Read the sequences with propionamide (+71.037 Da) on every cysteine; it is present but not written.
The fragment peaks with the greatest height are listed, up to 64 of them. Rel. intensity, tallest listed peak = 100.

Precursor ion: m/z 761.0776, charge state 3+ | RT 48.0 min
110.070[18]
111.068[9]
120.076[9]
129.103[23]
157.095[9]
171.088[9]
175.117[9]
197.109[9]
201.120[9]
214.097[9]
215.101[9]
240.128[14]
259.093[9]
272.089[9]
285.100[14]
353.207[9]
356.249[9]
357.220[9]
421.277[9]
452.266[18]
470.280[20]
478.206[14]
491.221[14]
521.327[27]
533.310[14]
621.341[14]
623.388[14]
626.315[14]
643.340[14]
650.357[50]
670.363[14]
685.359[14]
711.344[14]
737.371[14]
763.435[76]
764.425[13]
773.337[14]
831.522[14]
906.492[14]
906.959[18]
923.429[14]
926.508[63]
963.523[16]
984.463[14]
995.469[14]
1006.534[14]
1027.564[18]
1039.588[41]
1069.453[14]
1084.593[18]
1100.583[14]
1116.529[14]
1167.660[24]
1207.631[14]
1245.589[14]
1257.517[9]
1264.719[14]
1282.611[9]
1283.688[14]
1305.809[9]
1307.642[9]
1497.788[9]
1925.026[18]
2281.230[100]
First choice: VEKLWETIDQLYLEFAKR
Confidence in the match: 90%
Modifications: none
Molecular formula: C107H165N25O30
Theoretical neutral mass: 2280.2154 Da
Error: -1.9 ppm
Intensity explained: 38%
Backbone bonds with an ion: 8 of 17
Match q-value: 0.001
Annotation:
2281.23 precursor
763.44 y6
926.51 y7
650.36 y5
1039.59 y8
521.33 y4
1167.66 y9
1925.03 y15
175.12 y1
201.12 a2
357.22 b3

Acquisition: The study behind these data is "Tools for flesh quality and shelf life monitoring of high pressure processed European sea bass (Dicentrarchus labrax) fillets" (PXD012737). Sample: Dicentrarchus labrax. Experimental condition: run type: pooled QC. Protease: trypsin. The instrument was TripleTOF 5600.